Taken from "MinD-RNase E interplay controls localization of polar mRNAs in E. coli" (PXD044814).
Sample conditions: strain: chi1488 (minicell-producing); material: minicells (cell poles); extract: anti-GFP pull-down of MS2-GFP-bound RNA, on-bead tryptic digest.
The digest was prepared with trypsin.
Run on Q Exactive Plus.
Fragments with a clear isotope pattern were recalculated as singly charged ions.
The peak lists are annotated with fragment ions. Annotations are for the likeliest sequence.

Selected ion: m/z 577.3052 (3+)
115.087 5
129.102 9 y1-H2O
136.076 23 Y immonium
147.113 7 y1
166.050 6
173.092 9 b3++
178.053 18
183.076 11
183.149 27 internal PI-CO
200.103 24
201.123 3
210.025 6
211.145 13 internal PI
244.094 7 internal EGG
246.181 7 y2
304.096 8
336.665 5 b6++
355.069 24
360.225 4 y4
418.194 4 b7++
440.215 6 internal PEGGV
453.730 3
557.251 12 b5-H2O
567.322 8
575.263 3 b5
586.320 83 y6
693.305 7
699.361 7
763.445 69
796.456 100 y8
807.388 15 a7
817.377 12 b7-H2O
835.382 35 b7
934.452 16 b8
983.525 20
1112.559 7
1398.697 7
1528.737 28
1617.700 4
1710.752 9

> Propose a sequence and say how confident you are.
TDKETPYVPIPEGGVK - 99%

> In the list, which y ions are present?
y1, y2, y4, y6 and y8.

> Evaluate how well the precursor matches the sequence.
The error is +0.2 ppm, given a calculated m/z of 577.3051.